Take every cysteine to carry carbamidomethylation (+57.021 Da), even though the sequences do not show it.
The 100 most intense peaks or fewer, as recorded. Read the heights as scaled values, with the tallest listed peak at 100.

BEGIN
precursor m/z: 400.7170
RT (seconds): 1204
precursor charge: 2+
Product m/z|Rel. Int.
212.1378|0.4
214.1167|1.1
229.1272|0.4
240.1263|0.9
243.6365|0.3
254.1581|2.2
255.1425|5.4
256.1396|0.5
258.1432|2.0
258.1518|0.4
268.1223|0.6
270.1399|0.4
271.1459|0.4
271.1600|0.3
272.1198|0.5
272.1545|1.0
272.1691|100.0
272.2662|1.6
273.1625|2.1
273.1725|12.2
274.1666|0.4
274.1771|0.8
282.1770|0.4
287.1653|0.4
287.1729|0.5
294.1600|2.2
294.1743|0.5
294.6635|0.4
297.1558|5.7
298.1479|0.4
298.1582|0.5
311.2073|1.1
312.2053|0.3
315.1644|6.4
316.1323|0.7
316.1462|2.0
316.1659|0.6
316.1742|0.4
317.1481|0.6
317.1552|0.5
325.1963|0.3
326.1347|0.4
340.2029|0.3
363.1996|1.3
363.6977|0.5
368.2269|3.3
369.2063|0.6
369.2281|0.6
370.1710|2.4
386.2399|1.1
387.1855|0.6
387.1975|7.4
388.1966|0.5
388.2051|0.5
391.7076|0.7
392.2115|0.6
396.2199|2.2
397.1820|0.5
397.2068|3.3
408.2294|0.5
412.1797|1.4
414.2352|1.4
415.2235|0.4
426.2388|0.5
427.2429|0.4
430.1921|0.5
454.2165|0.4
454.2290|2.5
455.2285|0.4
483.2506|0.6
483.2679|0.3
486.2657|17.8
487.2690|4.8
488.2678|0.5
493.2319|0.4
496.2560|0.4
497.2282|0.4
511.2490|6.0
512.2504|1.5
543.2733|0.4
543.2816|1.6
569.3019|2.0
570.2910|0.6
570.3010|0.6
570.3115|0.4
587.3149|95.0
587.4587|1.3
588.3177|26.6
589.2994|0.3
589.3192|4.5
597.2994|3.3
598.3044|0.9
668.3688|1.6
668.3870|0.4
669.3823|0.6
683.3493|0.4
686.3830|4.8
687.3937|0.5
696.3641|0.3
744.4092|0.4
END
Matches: {"GGVTVDPR": 0.99}
Modifications: none | Molecular formula: C33H57N11O12 | Mass error: +0.8 ppm | Share of listed intensity explained: 87% | Bonds covered: 5 of 7 | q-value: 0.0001
Assignments:
272.1691 y2
387.1975 y3
486.2657 y4
243.6365 y4²⁺
587.3149 y5
294.1600 y5²⁺
686.3830 y6
214.1167 b3
315.1644 b4
414.2352 b5
254.1581 y2-H2O
255.1425 y2-NH3
370.1710 y3-NH3
569.3019 y5-H2O
570.2910 y5-NH3
668.3688 y6-H2O
363.1996 y7-H2O²⁺
297.1558 b4-H2O
396.2199 b5-H2O
511.2490 b6-H2O
287.1729 a4
386.2399 a5
391.7076 precursor-H2O²⁺
258.1432 internal GVT
273.1725 y2 iso1
274.1771 y2 iso2
294.6635 y5²⁺ iso1
298.1582 b4-H2O iso1
316.1659 b4 iso1
363.6977 y7-H2O²⁺ iso1
392.2115 precursor-H2O²⁺ iso1
487.2690 y4 iso1
488.2678 y4 iso2
512.2504 b6-H2O iso1
570.3010 y5-H2O iso1
588.3177 y5 iso1
589.3192 y5 iso2

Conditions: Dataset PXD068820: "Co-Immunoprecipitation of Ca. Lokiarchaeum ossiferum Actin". The specimen is from Candidatus Lokiarchaeum ossiferum. Recorded for this sample: material: formaldehyde-crosslinked cell lysate; treatment: anti-Lokiactin antibody pull-down; extract: immunoprecipitation, on-bead digest. Digestion was done with trypsin. Mass spectrometer: timsTOF HT.